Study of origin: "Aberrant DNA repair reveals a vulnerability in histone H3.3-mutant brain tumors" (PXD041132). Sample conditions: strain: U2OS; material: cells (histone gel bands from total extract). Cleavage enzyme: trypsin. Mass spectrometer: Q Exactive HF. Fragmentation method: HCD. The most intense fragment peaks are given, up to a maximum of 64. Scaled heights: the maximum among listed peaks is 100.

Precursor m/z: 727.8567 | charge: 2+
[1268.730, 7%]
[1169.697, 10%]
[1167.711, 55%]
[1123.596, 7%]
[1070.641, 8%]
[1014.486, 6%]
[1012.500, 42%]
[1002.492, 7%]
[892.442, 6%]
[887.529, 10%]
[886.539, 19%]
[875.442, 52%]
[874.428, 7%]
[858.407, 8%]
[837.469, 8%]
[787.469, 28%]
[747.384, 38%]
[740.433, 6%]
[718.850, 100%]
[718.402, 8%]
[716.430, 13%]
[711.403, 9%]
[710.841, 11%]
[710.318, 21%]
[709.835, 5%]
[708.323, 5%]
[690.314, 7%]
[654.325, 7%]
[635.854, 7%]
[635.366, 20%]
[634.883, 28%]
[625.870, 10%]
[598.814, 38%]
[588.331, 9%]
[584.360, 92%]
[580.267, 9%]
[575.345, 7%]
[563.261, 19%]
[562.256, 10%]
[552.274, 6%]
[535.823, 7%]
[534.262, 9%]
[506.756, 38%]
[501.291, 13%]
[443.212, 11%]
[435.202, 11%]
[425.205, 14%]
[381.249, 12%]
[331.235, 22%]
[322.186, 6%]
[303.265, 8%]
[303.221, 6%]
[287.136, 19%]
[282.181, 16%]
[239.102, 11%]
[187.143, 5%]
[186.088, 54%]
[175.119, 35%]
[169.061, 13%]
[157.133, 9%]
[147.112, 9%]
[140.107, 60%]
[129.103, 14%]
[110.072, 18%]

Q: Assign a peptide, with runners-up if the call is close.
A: EEK(+56.03)HQK(+56.03)QMER 90%

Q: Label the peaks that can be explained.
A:
110.072 immonium H
175.119 y1
287.136 y2-NH3
322.186 int(K(+56.03)H)
425.205 b3-H2O
435.202 y3
443.212 b3
506.756 y7++
552.274 a4
562.256 b4-H2O
563.261 y4
580.267 b4
598.814 y8++
654.325 y9-H2O++
690.314 b5-H2O
708.323 b5
718.850 precursor-H2O++
747.384 y5
858.407 y6-NH3
874.428 b6-H2O
875.442 y6
892.442 b6
1002.492 b7-H2O
1012.500 y7

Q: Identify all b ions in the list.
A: b3, b4, b5 and b6.

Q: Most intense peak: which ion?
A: mz=718.850; ion=precursor-H2O++; description=the whole peptide after loss of water

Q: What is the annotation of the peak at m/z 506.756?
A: Peak m/z 506.756 -> y7++: the last 7 residues (HQKQMER), charge 2+.

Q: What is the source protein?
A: Moesin (MSN, P26038), residues 311 to 320.